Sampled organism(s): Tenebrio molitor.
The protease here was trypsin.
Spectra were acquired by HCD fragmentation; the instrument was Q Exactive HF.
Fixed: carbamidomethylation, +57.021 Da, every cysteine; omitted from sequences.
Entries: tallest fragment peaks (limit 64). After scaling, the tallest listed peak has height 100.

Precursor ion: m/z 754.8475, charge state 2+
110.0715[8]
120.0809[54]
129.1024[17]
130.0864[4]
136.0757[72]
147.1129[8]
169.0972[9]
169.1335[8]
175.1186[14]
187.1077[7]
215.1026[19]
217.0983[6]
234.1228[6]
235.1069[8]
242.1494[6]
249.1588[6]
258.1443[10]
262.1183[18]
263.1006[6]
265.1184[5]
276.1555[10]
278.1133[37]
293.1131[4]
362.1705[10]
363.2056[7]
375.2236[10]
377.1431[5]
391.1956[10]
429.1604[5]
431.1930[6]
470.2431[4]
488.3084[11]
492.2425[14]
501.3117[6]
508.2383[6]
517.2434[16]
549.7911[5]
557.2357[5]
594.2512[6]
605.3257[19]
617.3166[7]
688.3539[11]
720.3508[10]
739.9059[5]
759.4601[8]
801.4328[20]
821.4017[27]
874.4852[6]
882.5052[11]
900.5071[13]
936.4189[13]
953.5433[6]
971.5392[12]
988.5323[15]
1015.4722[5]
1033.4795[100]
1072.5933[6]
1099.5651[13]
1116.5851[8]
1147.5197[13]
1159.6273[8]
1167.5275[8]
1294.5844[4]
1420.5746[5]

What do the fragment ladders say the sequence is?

For precursor m/z 754.8475 and charge 2+: neutral mass 1507.680 Da.

y series (read from the C-terminus; start 19.018, water plus a proton):
y1 175.1186: +156.1008 = R
y3 391.1956: +216.0770 = a gap (could be D + T, or E + S, in either order)
y4 492.2425: +101.0469 = T
y5 605.3257: +113.0832 = L/I
y6 720.3508: +115.0251 = D
y7 821.4017: +101.0509 = T
y8 936.4189: +115.0172 = D
y9 1033.4795: +97.0606 = P
y10 1147.5197: +114.0402 = N
y11 1294.5844: +147.0647 = F
Last y ion to whole peptide (MH+): 214.10 = a gap (could be D + V, in either order)

b series read N-terminus first; origin at a proton (1.007):
b2 215.1026: +214.0953 = a gap (could be D + V, in either order)
b3 362.1705: +147.0679 = F

What the steps support is [214.0953 Da]FNPDTDLT[216.0770 Da]R; they leave the rest open. Any L could be I.

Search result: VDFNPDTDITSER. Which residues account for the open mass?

VD accounts for the 214.0953 gap (calc. 214.095).
SE accounts for the 216.0770 gap (calc. 216.075).
Calculated mass 1507.679 Da; observed 1507.680 Da.

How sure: very strong
Fragment assignments: y9+ 1033.4795; immonium F 120.0809; y7+ 821.4017; y5+ 605.3257; b2+ 215.1026; internal-FN 262.1183; y9++ 517.2434; y4+ 492.2425; y1+ 175.1186; y8+ 936.4189; y10+ 1147.5197; y3+ 391.1956; y6+ 720.3508; b3+ 362.1705; internal-DF-CO 235.1069; a2+ 187.1077; y9-H2O++ 508.2383; internal-DF 263.1006; internal-FN-CO 234.1228; internal-DFN 377.1431; y9-H2O+ 1015.4722; internal-PDTD 429.1604; y11+ 1294.5844